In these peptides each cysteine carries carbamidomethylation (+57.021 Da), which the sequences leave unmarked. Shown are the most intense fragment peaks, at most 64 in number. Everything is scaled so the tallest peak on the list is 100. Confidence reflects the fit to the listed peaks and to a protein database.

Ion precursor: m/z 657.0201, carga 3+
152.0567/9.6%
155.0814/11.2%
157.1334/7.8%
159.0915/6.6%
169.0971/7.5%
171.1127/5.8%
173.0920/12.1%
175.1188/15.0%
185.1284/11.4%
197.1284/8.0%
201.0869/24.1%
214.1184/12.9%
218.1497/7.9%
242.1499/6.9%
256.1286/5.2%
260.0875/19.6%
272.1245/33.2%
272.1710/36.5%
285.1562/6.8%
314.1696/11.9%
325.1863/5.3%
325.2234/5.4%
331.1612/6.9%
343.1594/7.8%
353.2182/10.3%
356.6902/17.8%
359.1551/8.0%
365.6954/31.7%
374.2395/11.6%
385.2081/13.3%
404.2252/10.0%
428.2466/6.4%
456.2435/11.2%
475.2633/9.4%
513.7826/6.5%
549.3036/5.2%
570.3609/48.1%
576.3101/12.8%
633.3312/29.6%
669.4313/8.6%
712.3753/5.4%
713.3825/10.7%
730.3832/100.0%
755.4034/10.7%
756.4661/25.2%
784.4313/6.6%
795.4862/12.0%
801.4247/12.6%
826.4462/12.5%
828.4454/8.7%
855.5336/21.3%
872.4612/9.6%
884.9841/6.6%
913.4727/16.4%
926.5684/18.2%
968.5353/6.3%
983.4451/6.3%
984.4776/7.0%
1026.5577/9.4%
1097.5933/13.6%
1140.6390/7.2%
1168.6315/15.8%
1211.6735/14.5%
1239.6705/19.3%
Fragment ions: 175.1188 y1 +R, 404.2252 y4 +ASA, 475.2633 y5 +A, 576.3101 y6 +T, 633.3312 y7 +G, 730.3832 y8 +P, 365.6954 y8 2+, 801.4247 y9 +A, 872.4612 y10 +A, 828.4454 y18 2+, 884.9841 y19 2+ +L, 201.0869 b2 +AE, 314.1696 b3 +L, 913.4727 b9, 1026.5577 b10 +L, 513.7826 b10 2+, 1097.5933 b11 +A, 549.3036 b11 2+, 1168.6315 b12 +A, 1239.6705 b13 +A, 712.3753 y8-H2O, 356.6902 y8-H2O 2+, 173.0920 a2, 1140.6390 a12, 1211.6735 a13, 155.0814 int(PG), 157.1334 int(LA-CO), 169.0971 int(AP), 171.1127 int(GL), 185.1284 int(LA), 214.1184 int(AAA), 256.1286 int(PGT), 331.1612 int(TAAS)
Hits:
#1 AELSGLRADLAAAPGTAASAR [99%]
Modifications: none
Chemical formula: C82H141N27O29
Mass error: -0.2 ppm
Share of listed intensity explained: 55%
Cleavages seen: 12 of 20
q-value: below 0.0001
Stretches of unproven order: A1-E2, S4-D9, A18-A20
Probably mixed in: SGDVVLGDDWVAPHSTVSK (3+, m/z 656.99): 260.0875 b3, 359.1551 b4, 755.4034 y7, 826.4462 y8

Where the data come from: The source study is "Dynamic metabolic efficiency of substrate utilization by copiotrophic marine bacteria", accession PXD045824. The study covers Alteromonas macleodii and Ruegeria pomeroyi DSS-3. Conditions of this sample: strain: DSS-3; material: cells; medium: glucose + acetate. Peptides were generated by digestion with trypsin. Instrument = Orbitrap Fusion.